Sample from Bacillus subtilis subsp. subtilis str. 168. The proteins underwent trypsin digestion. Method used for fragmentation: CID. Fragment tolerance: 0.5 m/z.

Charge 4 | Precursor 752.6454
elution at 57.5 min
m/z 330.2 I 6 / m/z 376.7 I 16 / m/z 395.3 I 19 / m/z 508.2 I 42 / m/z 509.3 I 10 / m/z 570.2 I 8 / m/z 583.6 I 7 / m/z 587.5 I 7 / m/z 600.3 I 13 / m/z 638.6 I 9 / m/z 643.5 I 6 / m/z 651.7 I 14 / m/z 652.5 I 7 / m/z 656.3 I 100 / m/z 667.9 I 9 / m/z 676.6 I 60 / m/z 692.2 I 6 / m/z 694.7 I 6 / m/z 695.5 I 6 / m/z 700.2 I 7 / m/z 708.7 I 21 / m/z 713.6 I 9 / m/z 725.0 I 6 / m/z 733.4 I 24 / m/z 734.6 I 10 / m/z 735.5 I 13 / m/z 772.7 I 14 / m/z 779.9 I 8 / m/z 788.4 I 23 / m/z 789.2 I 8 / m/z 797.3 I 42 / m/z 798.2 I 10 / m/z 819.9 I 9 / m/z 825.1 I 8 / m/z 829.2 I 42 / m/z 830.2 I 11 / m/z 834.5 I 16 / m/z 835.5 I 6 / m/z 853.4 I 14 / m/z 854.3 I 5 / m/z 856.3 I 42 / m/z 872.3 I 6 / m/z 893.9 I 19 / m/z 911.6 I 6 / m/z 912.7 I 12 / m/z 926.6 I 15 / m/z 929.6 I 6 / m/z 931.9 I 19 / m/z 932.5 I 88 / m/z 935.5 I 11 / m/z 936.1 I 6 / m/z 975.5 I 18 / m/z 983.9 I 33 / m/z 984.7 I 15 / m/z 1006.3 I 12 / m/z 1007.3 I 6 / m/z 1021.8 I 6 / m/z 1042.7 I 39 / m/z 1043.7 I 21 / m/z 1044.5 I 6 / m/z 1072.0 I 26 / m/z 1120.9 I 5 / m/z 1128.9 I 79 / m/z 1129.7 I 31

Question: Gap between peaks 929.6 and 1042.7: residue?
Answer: They sit 113.1 apart, and that matches leucine or isoleucine (L/I) (residue mass 113.1).

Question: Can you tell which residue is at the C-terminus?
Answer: Arginine, R.

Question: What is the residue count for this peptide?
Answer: Its length is 26 residues.

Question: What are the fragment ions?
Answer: 395.3: y3 | 508.2: y4 | 676.6: y11^2 | 797.3: y13^2 | 853.4: y14^2 | 935.5: y15^2 | 983.9: y16^2 | 656.3: y16^3 | 856.3: y22^3 | 893.9: y23^3 | 330.2: b3 | 929.6: b9 | 1042.7: b10 | 708.7: b13^2 | 772.7: b14^2 | 829.2: b15^2 | 1006.3: b18^2 | 1072.0: b19^2 | 1128.9: b20^2 | 834.5: b22^3 | 735.5: y6-NH3 | 911.6: b9-H2O | 509.3: y4+i | 1043.7: b10+i

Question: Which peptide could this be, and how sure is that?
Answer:
1. TLDIGGDKELPYLQLPKEMNPFLGYR - near certain

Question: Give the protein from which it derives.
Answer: Phosphoenolpyruvate-protein phosphotransferase (ptsI, P08838), residues 333 to 358.

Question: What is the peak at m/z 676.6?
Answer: Peak m/z 676.6 -> y11^2: the last 11 residues (PKEMNPFLGYR), charge 2+.